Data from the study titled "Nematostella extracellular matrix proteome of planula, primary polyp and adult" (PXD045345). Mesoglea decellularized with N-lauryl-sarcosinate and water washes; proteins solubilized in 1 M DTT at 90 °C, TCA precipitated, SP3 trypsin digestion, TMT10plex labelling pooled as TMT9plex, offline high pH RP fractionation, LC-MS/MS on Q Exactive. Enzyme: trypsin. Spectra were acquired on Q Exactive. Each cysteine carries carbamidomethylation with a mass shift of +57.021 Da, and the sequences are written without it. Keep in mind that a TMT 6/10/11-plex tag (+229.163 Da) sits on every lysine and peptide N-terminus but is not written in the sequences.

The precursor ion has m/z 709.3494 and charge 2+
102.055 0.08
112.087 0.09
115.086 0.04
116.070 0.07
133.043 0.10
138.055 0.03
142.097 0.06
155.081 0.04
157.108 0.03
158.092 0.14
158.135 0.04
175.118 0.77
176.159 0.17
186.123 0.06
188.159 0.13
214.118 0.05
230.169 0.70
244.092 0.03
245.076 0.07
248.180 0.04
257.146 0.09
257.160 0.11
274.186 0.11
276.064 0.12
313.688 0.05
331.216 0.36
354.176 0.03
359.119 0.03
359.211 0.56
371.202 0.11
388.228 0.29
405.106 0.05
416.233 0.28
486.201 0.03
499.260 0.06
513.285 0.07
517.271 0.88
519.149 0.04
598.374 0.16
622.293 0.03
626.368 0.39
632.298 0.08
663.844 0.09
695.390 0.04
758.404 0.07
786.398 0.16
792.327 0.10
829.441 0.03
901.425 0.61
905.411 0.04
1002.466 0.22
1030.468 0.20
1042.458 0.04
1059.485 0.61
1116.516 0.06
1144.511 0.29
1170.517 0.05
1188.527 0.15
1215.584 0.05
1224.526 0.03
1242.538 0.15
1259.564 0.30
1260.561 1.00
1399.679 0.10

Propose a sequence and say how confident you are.
EGPLCDENVR
Conf.: 99%
Alternative assignments: none

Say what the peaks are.
517.271 [y4], 175.118 [y1], 230.169 [intact tag], 901.425 [b6], 1059.485 [y9], 359.211 [b1], 626.368 [b4], 331.216 [a1], 388.228 [y3], 1144.511 [b8], 416.233 [b2], 1002.466 [y8], 1030.468 [b7], 786.398 [b5], 598.374 [a4], 158.092 [y1-NH3], 276.064 [internal CD], 371.202 [y3-NH3], 274.186 [y2], 257.160 [y2-NH3], 133.043 [Imm-C(cam)], 792.327 [y6], 112.087 [Imm-R-NH3], 632.298 [y5], 102.055 [Imm-E], 245.076 [internal DE], 758.404 [a5], 513.285 [b3], 186.123 [internal NV-CO], 1116.516 [a8], 499.260 [y4-H2O], 405.106 [internal CDE], 214.118 [internal NV], 1042.458 [y9-NH3], 905.411 [y7], 155.081 [internal GP], 519.149 [internal CDEN], 486.201 [internal PLCD], 157.108 [y1-H2O], 359.119 [internal DEN], 244.092 [internal EN]

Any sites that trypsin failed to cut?
It has none.